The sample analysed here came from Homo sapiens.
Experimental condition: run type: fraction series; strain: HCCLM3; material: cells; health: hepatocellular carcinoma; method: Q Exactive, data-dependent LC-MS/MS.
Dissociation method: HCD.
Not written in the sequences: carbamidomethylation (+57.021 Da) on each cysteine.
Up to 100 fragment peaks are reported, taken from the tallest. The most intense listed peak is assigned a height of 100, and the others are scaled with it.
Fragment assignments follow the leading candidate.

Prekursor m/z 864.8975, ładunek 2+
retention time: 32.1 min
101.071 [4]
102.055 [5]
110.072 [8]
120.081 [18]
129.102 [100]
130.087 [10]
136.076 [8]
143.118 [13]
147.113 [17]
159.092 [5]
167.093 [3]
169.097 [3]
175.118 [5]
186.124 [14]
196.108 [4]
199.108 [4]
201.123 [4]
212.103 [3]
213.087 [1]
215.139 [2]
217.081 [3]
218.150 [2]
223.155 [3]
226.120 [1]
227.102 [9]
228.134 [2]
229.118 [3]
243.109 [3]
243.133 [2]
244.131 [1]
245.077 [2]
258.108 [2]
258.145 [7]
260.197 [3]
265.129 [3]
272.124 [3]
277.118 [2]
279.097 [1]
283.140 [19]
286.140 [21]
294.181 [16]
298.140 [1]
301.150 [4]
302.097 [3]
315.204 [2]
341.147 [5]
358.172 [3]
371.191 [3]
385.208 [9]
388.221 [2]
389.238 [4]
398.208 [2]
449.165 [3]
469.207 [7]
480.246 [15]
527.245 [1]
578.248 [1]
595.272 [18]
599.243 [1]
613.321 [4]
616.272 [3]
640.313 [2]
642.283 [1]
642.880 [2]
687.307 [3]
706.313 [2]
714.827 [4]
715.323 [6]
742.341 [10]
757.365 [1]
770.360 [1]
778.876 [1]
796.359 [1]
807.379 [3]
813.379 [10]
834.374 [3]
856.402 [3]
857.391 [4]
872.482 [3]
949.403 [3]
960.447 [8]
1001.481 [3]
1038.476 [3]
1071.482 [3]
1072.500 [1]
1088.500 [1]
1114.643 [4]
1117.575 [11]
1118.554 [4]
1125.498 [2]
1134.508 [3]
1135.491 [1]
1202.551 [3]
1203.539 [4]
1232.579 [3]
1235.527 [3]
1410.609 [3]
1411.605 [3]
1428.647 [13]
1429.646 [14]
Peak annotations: 147.11 [y1 +K], 294.18 [y2 +F], 480.25 [y4 +GE], 595.27 [y5 +N[+0.9840]], 742.34 [y6 +F], 813.38 [y7 +A], 960.45 [y8 +F], 1088.50 [y9 +Q], 1202.55 [y10 +N], 1428.65 [y12 +PE], 714.83 [y12++], 778.88 [y13++ +K], 807.38 [y14++ +G], 301.15 [b3 +DGK], 398.21 [b4 +P], 527.25 [b5 +E], 1134.51 [b10], 129.10 [y1-H2O], 130.09 [y1-NH3], 578.25 [y5-NH3], 796.36 [y7-NH3], 1071.48 [y9-NH3], 1410.61 [y12-H2O], 1411.61 [y12-NH3], 706.31 [y12-NH3++], 770.36 [y13-NH3++], 283.14 [b3-H2O], 616.27 [b11-H2O++], 302.10 [internal N[+0.9840]GE], 341.15 [internal PEN], 449.17 [internal FN[+0.9840]GE], 469.21 [internal PENQ], 687.31 [internal PENQFA], 101.07 [imm. Q], 102.06 [imm. E], 120.08 [imm. F], 715.32 [y12++ M+1], 1429.65 [y12 M+1]
Match: DGKPENQFAFN[+0.9840]GEFK [almost certain]
Modifications: deamidation on N11
Monoisotopic mass: 1727.7791 Da
Matched intensity: 59%
Bond coverage: 13 of 14
Organism: Homo sapiens
Residues whose order the peaks leave open: G12-E13